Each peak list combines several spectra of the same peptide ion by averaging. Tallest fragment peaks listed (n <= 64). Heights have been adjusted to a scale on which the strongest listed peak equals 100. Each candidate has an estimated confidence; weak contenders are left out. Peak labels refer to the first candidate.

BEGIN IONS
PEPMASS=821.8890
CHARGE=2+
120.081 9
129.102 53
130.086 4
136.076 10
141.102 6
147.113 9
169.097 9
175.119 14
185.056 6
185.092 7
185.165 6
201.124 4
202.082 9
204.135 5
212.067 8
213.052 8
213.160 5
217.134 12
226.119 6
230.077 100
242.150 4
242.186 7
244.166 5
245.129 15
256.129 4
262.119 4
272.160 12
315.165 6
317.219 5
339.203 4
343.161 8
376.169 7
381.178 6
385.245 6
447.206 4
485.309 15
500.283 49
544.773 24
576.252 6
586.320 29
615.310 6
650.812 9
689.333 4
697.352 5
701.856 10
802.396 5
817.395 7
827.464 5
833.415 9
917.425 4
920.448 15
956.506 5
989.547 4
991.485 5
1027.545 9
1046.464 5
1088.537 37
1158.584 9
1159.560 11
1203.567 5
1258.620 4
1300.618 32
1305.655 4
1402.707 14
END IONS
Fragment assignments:
ion	m/z
y1	175.119
y4	500.283
y5	615.310
y7	833.415
y8	920.448
y9	991.485
y10	1088.537
y10++	544.773
y11	1203.567
y12	1300.618
y12++	650.812
b2	230.077
b3	343.161
b2-H2O	212.067
b2-NH3	213.052
a2	202.082
a3	315.165
int PA-CO	141.102
int PA	169.097
int PAS	256.129
int PDPA	381.178
imm(F)	120.081
Top hit: DNIPDPASFADPVER (confidence 0.99)
Chemical formula: C71H107N19O26
Calculated mass: 1641.7635 Da
Bond coverage: 10 of 14
Protein: 3-isopropylmalate dehydratase large subunit (leuC, P0A6A6)
Organism: Escherichia coli
Order not fixed by the main ion series: D1-N2, F9-A10, P12-E14

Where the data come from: Origin (species): Escherichia coli. Which fragmentation method? HCD.